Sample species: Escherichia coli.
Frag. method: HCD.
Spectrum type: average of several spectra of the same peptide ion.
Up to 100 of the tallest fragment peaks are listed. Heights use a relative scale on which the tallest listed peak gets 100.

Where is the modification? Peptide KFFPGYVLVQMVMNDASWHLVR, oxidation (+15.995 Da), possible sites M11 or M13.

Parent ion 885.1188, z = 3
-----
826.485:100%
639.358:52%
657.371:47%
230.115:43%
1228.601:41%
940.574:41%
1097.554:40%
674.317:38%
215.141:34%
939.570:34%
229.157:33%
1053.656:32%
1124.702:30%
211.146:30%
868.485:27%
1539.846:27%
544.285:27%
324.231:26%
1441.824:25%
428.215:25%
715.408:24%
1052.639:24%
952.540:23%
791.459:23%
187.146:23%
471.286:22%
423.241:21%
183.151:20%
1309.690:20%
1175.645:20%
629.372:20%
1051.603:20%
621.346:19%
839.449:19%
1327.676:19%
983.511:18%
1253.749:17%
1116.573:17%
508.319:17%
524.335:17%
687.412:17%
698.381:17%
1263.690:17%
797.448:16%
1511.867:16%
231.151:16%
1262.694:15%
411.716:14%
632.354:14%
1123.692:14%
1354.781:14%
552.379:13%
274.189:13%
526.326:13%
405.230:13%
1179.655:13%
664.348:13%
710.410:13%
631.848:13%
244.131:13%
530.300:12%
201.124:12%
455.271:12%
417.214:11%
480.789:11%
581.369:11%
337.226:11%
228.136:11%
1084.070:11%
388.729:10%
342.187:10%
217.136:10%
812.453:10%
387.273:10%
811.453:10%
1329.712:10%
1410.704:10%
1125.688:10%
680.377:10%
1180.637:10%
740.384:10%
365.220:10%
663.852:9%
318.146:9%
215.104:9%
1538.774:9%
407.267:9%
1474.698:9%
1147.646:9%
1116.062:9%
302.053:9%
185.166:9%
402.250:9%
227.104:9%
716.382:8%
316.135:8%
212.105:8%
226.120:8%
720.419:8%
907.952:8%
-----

The site is M11, and the peptide is written KFFPGYVLVQM[+15.9949]VMNDASWHLVR. The observation of b11(2+) at 663.852, y10 at 1228.601 and y11 at 1327.676 is consistent with M11 and inconsistent with M13.

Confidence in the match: 99%
What each peak is:
y2: 274.189
int. PGY: 318.146
y3: 387.273
b3-H2O: 405.230
b7-NH3(2+): 411.716
int. PGYV: 417.214
b3: 423.241
y4: 524.335
int. PGYVL: 530.300
int. PGYVLV: 629.372
b11(2+): 663.852
b11(2+)+i: 664.348
y5: 710.410
b6: 740.384
y6: 797.448
a7: 811.453
a7+i: 812.453
b7: 839.449
y7: 868.485
y15(2+): 907.952
b8: 952.540
y8: 983.511
b9: 1051.603
y19-CH4SO(2+): 1084.070
y9: 1097.554
y19(2+): 1116.062
y19(2+)+i: 1116.573
b10: 1179.655
y10: 1228.601
b11-CH4SO: 1262.694
b11-CH4SO+i: 1263.690
b11-NH3: 1309.690
y11: 1327.676
y12-CH4SO: 1410.704
y12: 1474.698
b13-H2O: 1538.774